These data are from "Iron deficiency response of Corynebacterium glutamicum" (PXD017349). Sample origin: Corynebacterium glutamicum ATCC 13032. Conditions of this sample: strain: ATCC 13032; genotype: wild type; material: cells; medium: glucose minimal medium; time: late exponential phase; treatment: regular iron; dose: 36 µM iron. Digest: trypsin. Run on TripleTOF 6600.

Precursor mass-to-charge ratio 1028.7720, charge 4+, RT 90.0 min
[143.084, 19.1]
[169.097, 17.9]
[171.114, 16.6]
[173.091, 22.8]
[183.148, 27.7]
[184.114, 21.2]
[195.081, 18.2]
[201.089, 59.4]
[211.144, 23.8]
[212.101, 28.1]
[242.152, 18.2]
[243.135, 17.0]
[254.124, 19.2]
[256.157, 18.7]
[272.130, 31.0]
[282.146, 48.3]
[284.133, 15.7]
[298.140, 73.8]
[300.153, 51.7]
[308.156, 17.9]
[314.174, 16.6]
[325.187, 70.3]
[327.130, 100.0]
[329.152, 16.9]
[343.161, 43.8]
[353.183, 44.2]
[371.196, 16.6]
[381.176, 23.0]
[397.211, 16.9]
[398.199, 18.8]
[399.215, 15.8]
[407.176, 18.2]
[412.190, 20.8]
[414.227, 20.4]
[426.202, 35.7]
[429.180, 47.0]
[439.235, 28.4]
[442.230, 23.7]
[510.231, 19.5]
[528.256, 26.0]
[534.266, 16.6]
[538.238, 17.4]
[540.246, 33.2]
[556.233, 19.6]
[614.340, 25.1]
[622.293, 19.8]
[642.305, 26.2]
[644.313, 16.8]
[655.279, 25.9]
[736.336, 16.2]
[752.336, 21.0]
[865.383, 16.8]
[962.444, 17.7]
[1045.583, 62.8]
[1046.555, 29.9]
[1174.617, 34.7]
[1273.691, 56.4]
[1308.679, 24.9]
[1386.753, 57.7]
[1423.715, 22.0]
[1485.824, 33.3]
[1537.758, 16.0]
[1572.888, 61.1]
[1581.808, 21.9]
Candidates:
  EAVAALGGDPNDVNPLNPAEMVIDHSVIVEAFGRPDALAK | high, 90%
Elemental formula: C180H287N49O59S | Monoisotopic mass: 4111.0684 Da | Mass error: -2.3 ppm | Neutral mass: 4111.059 Da | Stretches of unproven order: E1-A2, L6-H25, A31-R34, P35-K40
Marked peaks: {"a2": 173.09, "b2": 201.09, "AVA internal": 242.15, "b3-H2O": 282.15, "PAE internal": 298.14, "b3": 300.15, "NPL internal": 325.19, "DPN internal": 327.13, "LGGD internal": 343.16, "b4-H2O": 353.18, "b4": 371.20, "PDAL internal": 397.21, "PNDV internal": 426.20, "PAEM internal": 429.18, "b5": 442.23, "y6": 614.34, "y10": 1045.58, "y11": 1174.62, "y12": 1273.69, "y13": 1386.75, "y14": 1485.82, "y15": 1572.89}